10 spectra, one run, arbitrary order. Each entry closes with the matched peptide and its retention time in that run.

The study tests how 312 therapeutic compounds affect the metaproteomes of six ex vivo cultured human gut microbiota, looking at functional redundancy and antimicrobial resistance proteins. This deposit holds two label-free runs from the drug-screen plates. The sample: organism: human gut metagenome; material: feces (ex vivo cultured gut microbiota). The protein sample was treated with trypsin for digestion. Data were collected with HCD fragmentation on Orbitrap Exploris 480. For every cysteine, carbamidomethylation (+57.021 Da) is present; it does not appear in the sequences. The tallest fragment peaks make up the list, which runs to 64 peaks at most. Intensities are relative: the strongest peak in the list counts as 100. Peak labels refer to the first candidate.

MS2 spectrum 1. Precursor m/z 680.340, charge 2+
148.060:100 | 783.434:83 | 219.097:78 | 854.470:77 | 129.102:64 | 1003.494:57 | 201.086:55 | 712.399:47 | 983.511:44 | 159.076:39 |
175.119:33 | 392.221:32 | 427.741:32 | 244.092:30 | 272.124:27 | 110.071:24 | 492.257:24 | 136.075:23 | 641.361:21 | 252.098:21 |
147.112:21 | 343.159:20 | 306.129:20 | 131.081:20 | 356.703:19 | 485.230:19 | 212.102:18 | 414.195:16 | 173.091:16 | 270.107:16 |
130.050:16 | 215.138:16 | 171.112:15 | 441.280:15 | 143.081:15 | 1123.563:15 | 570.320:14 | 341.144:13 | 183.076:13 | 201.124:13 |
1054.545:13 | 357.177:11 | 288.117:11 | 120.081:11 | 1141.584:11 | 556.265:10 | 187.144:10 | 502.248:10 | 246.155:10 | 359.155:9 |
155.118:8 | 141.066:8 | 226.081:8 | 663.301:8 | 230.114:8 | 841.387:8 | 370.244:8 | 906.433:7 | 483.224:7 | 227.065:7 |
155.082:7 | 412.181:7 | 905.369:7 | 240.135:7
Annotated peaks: y1-H2O (130.050) | AS-CO internal (131.081) | AS-H2O internal (141.066) | AA internal (143.081) | y1 (148.060) | AS internal (159.076) | VA internal (171.112) | y2-H2O (201.086) | ASA-H2O internal (212.102) | y2 (219.097) | ASA internal (230.114) | AAE internal (272.124) | y3-H2O (288.117) | y3 (306.129) | AAAE internal (343.159) | b8^2 (356.703) | y4-H2O (359.155) | b4 (370.244) | b9^2 (392.221) | b10^2 (427.741) | b5 (441.280) | b11^2 (492.257) | b6 (570.320) | b7 (641.361) | b8 (712.399) | b9 (783.434) | b10 (854.470) | b11 (983.511) | b12 (1054.545) | b13-H2O (1123.563) | b13 (1141.584)
Suggested sequence: KVAAAEAAAAEASAE, 0.99
Elution time: 19.7 minutes

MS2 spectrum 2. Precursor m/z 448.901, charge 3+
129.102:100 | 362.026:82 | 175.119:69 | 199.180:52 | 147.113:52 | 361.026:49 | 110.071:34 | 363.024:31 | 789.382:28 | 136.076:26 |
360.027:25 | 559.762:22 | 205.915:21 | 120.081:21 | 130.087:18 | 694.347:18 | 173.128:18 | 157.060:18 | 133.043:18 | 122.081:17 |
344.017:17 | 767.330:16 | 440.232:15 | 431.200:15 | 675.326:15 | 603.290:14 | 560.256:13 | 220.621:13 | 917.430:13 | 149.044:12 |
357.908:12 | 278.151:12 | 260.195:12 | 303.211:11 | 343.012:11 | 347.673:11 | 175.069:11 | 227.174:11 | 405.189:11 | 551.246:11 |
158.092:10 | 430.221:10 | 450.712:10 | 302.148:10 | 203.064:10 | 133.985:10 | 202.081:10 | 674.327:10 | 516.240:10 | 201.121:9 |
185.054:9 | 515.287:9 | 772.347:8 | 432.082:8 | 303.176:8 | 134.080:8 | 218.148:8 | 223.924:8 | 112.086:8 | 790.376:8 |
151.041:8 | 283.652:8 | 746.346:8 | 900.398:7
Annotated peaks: imm. R-NH3 (112.086) | y1-NH3 (158.092) | y1 (175.119) | a2 (199.180) | b2 (227.174) | y2 (303.211) | y7-NH3^2 (450.712) | y8^2 (516.240) | y9-NH3^2 (551.246) | y9^2 (559.762) | y5 (675.326) | y6-NH3 (772.347) | y6 (789.382) | y7-NH3 (900.398) | y7 (917.430)
Suggested sequence: ILSNQNNEEKR, 0.99
Elution time: 6.7 minutes

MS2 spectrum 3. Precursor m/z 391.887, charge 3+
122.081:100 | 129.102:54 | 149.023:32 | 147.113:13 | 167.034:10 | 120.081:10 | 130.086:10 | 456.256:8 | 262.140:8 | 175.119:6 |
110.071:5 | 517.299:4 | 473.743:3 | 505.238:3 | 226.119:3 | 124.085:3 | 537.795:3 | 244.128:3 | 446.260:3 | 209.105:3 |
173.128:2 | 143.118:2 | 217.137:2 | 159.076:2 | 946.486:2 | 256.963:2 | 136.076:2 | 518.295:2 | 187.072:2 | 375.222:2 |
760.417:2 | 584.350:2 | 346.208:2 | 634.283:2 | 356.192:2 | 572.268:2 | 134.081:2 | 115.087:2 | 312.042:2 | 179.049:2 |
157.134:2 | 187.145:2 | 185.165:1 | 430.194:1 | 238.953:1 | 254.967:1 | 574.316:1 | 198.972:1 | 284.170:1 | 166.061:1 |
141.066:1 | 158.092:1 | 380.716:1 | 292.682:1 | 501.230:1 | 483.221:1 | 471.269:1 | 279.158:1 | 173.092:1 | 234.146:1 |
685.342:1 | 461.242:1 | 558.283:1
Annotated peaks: y1-H2O (129.102) | y1-NH3 (130.086) | y1 (147.113) | y2-H2O (244.128) | y2 (262.140) | b7-NH3^2 (356.192) | y3 (375.222) | y7^2 (380.716) | y4 (446.260) | y9^2 (473.743) | y5 (517.299) | y10^2 (537.795) | y7 (760.417) | y9 (946.486)
Suggested sequence: VKGEDKAAIDK, 0.99
Elution time: 5.5 minutes

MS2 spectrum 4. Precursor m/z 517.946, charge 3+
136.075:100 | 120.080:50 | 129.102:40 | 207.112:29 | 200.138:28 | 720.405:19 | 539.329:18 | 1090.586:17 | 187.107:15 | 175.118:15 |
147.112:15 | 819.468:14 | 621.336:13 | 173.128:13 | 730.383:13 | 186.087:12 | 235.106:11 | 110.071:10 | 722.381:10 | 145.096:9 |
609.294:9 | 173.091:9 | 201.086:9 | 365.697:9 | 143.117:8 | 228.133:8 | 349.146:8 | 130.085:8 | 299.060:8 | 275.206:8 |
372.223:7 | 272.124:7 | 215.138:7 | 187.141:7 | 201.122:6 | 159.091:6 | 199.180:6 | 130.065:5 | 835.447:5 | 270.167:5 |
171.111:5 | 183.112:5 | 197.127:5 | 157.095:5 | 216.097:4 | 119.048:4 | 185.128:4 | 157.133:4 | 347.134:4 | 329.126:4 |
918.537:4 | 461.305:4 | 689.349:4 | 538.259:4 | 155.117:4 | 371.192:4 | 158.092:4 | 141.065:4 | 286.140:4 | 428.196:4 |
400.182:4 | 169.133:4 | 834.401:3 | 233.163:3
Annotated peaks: y1-H2O (129.102) | y1-NH3 (130.085) | imm. Y (136.075) | y1 (147.112) | a2 (207.112) | b2 (235.106) | GDV internal (272.124) | y2 (275.206) | IGD internal (286.140) | VCS-H2O internal (329.126) | VCS internal (347.134) | b3 (349.146) | GDVV internal (371.192) | NIGD internal (400.182) | y4 (461.305) | y5 (621.336) | y6 (720.405) | y7 (819.468) | y8 (918.537) | y10 (1090.586)
Suggested sequence: YANIGDVVVCSVKK, 0.99
Elution time: 31.3 minutes

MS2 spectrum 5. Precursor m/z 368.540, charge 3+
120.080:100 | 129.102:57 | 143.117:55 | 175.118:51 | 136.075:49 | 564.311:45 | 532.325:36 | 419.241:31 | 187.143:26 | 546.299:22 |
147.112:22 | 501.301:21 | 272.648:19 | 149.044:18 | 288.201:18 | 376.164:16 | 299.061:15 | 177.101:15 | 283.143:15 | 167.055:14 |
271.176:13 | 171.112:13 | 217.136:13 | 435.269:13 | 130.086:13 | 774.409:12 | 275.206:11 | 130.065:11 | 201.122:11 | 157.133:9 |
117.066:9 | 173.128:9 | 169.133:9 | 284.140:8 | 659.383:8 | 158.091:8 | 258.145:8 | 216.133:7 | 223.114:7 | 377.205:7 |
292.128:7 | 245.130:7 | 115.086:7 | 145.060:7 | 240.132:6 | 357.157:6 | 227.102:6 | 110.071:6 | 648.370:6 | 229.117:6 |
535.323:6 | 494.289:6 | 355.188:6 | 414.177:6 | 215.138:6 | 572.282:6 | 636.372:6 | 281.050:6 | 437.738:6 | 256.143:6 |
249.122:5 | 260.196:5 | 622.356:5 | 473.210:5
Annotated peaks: y1-NH3 (158.091) | y1 (175.118) | b2 (216.133) | y2-NH3 (271.176) | y2 (288.201) | b3 (376.164) | y3 (419.241) | y4 (532.325) | b5 (572.282)
Suggested sequence: SKCPVLMLR, 0.99
Elution time: 25.5 minutes

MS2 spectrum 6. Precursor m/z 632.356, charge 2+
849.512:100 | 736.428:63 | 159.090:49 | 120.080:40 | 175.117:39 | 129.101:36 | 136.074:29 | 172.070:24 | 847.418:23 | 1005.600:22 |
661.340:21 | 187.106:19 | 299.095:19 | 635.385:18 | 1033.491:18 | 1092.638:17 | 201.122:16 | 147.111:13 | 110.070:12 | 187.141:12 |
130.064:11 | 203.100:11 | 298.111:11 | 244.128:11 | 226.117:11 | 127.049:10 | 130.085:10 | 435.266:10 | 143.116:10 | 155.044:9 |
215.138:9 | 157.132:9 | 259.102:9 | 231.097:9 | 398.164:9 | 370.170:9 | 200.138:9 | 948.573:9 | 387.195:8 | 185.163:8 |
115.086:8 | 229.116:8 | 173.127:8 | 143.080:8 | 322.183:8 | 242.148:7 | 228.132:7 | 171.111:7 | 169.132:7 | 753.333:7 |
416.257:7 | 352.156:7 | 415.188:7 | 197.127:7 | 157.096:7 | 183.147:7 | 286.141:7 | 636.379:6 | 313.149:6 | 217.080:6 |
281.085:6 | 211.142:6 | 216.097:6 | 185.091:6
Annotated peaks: imm. F (120.080) | GV-CO internal (129.101) | b2-NH3 (155.044) | GV internal (157.096) | b2 (172.070) | SL-CO internal (173.127) | y1 (175.117) | IT-CO internal (187.141) | IT-H2O internal (197.127) | SL internal (201.122) | IT internal (215.138) | SGV-H2O internal (226.117) | SGV internal (244.128) | b3 (259.102) | b4-H2O (298.111) | b4-NH3 (299.095) | y2 (322.183) | a5 (387.195) | b5-NH3 (398.164) | b5 (415.188) | y7-H2O^2 (416.257) | y3 (435.266) | y5 (635.385) | y6 (736.428) | y7 (849.512) | y8 (948.573) | y9 (1005.600) | y10 (1092.638)
Suggested sequence: GNSGVITSLLFR, 0.99
Elution time: 48.0 minutes

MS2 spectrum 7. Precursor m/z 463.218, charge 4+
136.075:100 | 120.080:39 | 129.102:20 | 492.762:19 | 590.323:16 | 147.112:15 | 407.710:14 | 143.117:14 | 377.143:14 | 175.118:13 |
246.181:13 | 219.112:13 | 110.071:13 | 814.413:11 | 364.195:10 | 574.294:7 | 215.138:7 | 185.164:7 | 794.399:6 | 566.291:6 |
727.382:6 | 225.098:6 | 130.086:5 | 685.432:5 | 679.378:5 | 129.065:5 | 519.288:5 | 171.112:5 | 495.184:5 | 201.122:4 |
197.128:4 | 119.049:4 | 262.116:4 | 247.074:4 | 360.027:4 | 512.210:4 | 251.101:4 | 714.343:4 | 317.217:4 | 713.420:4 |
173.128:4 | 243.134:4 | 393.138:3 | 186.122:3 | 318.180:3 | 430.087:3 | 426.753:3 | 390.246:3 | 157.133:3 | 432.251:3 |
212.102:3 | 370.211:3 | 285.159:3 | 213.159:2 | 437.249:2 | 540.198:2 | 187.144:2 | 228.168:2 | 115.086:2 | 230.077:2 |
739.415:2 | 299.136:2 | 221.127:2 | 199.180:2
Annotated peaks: imm. H (110.071) | imm. F (120.080) | imm. Y (136.075) | GI-CO internal (143.117) | GI internal (171.112) | IS-CO internal (173.128) | y1 (175.118) | IS internal (201.122) | SH internal (225.098) | ND internal (230.077) | y6^3 (243.134) | b2 (262.116) | y6^2 (364.195) | b3 (377.143) | y3 (390.246) | NDY internal (393.138) | y7^2 (407.710) | y9^2 (492.762) | y4 (519.288) | y10^2 (574.294) | y5 (590.323) | y6 (727.382) | y7 (814.413)
Suggested sequence: FNDYYYGISHAESKR, 0.99
Elution time: 26.0 minutes

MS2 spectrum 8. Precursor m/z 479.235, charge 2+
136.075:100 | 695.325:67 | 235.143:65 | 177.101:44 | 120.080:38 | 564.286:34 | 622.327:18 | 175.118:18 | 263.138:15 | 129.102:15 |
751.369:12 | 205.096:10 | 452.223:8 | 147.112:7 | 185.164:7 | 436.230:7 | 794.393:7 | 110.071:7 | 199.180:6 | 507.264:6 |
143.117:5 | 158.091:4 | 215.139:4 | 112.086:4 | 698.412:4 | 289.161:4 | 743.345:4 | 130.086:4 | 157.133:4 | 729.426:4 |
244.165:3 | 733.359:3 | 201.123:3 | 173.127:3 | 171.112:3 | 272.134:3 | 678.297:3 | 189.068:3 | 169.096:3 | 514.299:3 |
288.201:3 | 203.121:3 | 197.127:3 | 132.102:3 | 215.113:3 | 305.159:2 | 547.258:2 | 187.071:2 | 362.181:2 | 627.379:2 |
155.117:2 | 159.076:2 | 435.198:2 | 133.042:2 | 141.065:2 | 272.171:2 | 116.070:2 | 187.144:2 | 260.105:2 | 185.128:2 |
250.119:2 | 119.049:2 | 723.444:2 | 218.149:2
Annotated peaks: imm. R-NH3 (112.086) | imm. F (120.080) | imm. Y (136.075) | y1-NH3 (158.091) | y1 (175.118) | GF-CO internal (177.101) | MG internal (189.068) | GF internal (205.096) | y2-NH3 (215.113) | a2 (235.143) | MGA internal (260.105) | b2 (263.138) | y3-NH3 (362.181) | y4 (436.230) | y5 (507.264) | y6-NH3 (547.258) | y6 (564.286) | y7-NH3 (678.297) | y7 (695.325) | y8 (794.393)
Suggested sequence: YVMGAGFGR, 0.99
Elution time: 26.3 minutes

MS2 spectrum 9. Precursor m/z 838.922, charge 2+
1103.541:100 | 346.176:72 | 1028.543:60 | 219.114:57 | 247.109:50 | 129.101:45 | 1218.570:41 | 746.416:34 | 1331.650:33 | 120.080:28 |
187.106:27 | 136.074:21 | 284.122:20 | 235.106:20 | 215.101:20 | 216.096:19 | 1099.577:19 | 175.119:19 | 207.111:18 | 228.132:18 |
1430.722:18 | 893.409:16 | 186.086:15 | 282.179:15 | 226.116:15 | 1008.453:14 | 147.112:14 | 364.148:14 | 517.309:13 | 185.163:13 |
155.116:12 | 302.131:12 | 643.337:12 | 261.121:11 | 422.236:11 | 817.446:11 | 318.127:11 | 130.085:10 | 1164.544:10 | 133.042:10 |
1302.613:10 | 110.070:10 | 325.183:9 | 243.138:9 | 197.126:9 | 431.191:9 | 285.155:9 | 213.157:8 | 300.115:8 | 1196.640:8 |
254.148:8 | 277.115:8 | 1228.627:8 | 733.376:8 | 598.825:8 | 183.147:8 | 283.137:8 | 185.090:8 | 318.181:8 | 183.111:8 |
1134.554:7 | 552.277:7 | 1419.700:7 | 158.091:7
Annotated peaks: imm. C(cam) (133.042) | y1-NH3 (158.091) | y1 (175.119) | b2-CH4SO (183.111) | a2 (219.114) | b2 (247.109) | b3-CH4SO (282.179) | TDT-H2O internal (300.115) | TDT internal (318.127) | a3 (318.181) | b3 (346.176) | y5 (517.309) | y10^2 (552.277) | y7 (733.376) | y8 (893.409) | y10 (1103.541) | y11 (1218.570) | y12 (1331.650) | y13 (1430.722)
Suggested sequence: M[Oxidation]VVIDPICTDTLAGR, 0.99
Elution time: 36.2 minutes

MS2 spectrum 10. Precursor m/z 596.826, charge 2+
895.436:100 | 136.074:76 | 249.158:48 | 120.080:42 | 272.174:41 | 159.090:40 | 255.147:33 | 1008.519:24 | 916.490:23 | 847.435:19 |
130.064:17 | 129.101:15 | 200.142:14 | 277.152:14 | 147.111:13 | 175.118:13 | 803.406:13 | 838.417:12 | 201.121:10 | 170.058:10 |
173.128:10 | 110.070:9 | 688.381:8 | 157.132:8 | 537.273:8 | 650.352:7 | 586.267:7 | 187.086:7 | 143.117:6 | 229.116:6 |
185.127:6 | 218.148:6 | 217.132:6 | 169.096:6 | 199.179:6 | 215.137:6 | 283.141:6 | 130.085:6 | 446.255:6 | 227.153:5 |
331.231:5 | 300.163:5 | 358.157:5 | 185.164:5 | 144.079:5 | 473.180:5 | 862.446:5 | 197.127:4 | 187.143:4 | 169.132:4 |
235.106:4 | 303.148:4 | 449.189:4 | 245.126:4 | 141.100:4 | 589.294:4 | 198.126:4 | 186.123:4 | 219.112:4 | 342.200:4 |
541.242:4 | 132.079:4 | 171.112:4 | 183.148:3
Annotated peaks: y1-H2O (129.101) | y1-NH3 (130.085) | imm. Y (136.074) | y1 (147.111) | y2-NH3 (201.121) | y2 (218.148) | a2 (249.158) | b2 (277.152) | y3 (331.231) | LLD internal (342.200) | DLE internal (358.157) | y4 (446.255) | DLED internal (473.180) | y6 (688.381) | y7 (803.406) | y8 (916.490)
Suggested sequence: YLLDLEDLAK, 0.99
Elution time: 48.0 minutes